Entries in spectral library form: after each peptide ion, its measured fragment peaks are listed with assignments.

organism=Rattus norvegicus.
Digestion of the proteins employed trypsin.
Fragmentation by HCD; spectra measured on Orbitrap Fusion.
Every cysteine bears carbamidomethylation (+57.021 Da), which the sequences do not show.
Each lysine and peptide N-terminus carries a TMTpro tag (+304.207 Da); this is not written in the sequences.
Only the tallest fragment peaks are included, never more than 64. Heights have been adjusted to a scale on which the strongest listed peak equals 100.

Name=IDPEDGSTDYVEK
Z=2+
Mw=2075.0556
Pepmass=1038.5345
MZ,norm. int. (%),annotation
173.149,3.7,
173.499,26.2,
179.170,3.9,
189.679,3.6,
227.103,4.2,
230.170,24.9,
232.177,13.5,
233.180,18.6,
305.214,40.7,cleaved tag
317.673,3.3,
323.225,3.8,
342.129,4.9,internal DPE
342.211,4.8,
364.252,3.5,
376.251,3.7,
388.288,10.3,
390.304,20.8,a1
392.246,24.3,
396.699,3.5,
418.298,29.7,b1
451.320,51.4,y1
461.340,5.1,
463.319,8.4,
491.315,19.7,
533.198,3.5,
533.325,100.0,b2
548.215,4.1,
578.347,16.7,
580.362,20.5,y2
651.399,5.4,
661.383,15.2,
679.393,23.0,
679.429,9.5,y3
702.259,4.6,
750.467,11.9,
759.416,5.0,b4
760.454,6.2,
778.462,22.0,
842.493,13.1,y4
874.446,10.5,b5
875.451,11.3,b5 isotope
891.545,13.3,
892.548,15.3,
894.056,6.2,
909.040,4.6,
909.544,6.0,
941.581,3.8,
957.521,5.4,y5
959.516,3.6,
991.063,13.3,
994.511,3.8,
1018.499,3.9,b7
1118.992,3.8,
1202.621,6.8,y8
1203.625,9.4,y8 isotope
1214.117,4.8,
1234.572,8.1,b9
1235.578,8.4,b9 isotope
1436.074,3.9,
1544.746,24.2,
1653.159,3.7,
1916.930,8.3,
1920.948,5.5,
1932.197,3.7,
//
Match confidence: near certain